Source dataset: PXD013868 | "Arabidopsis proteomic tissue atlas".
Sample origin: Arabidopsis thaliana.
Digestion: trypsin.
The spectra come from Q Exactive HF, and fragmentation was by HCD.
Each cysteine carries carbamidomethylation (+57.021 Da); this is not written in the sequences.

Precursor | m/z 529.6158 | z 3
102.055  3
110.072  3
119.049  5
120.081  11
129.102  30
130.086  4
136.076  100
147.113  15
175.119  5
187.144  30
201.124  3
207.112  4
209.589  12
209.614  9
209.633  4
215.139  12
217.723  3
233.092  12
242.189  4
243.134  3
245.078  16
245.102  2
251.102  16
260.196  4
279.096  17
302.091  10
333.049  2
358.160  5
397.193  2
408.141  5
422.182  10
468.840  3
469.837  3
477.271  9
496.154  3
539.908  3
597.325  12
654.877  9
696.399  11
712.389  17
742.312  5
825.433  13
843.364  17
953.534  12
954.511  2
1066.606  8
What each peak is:
147.11,y1
260.20,y2
597.33,y5
696.40,y6
825.43,y7
953.53,y8
477.27,y8++
1066.61,y9
654.88,y11++
712.39,y12++
279.10,b2
408.14,b3
129.10,y1-H2O
130.09,y1-NH3
242.19,y2-H2O
251.10,a2
215.14,int. EI-CO
243.13,int. EI
245.08,int. DE
358.16,int. DEI
102.06,imm(E)
136.08,imm(Y)
Candidate: YDEIIKEVSSYLK [confident]
Mods: none; Molecular formula: C73H115N15O24; Cleavages seen: 10 of 12; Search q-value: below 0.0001; Residues whose order the peaks leave open: S9-Y11